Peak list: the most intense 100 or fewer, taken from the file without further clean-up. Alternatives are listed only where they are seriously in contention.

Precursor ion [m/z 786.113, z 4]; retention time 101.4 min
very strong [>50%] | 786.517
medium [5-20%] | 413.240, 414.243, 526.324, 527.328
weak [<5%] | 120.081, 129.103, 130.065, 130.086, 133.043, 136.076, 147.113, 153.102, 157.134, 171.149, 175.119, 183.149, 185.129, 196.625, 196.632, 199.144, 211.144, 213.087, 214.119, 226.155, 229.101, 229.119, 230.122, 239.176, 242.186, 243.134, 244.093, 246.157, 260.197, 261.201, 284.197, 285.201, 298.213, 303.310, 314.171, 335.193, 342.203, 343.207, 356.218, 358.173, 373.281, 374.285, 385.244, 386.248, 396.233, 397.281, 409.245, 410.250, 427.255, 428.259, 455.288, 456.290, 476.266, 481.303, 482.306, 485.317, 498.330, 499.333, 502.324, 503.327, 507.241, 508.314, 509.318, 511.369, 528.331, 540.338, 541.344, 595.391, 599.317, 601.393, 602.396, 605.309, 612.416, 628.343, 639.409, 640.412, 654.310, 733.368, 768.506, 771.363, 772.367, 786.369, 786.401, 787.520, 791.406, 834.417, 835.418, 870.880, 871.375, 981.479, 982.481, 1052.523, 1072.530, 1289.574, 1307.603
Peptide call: C[+57.0215]NVSSLHTSHC[+57.0215]LASGEVMVSTLGDLQGN[-17.0265]GK, very weak, 35%
Matched peaks:
y1	147.11
y4	358.17
y6	599.32
y8	771.36
y11	1072.53
b16^2+	870.88
y1-H2O	129.10
y1-NH3	130.09
a1	133.04
y8 iso1	772.37
b16^2+ iso1	871.38

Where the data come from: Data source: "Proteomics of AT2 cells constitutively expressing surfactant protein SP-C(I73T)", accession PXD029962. The sample analysed here came from Mus musculus. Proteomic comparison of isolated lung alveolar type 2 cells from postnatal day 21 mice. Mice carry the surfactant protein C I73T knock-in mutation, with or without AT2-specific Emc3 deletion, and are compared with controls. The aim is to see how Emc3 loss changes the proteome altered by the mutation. Sample details: strain: C57BL/6J; material: isolated lung alveolar type 2 cells; genotype: Sftpc I73T knock-in (I73T/CreERT). The sample was digested using trypsin. The measurements used Q Exactive HF as the mass spectrometer and HCD for fragmentation.